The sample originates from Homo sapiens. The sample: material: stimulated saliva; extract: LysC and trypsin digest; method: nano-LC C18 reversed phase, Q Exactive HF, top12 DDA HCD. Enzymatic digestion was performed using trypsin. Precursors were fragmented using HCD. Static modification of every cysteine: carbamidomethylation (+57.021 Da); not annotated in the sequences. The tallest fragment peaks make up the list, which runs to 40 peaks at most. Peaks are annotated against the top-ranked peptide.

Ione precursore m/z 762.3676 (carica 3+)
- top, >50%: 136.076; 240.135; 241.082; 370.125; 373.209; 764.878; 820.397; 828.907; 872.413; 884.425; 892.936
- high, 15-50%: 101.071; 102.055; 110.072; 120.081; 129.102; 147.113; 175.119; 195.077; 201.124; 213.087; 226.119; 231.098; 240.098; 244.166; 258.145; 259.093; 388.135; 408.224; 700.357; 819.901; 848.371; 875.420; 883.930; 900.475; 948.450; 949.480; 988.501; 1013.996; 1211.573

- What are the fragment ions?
  y1 = 147.113, y3 = 373.209, y7 = 900.475, y11^2+ = 700.357, y12^2+ = 764.878, y13^2+ = 828.907, y14^2+ = 892.936, y15^2+ = 949.480, y16^2+ = 1013.996, b2 = 259.093, b3 = 388.135, y1-H2O = 129.102, y2-H2O = 258.145, y13-H2O^2+ = 819.901, y13-NH3^2+ = 820.397, y14-H2O^2+ = 883.930, y14-NH3^2+ = 884.425, b2-H2O = 241.082, b3-H2O = 370.125, a1 = 102.055, a2 = 231.098, Imm-Q = 101.071

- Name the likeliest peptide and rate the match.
  - EEELQQEEEQLLREEPEK 0.99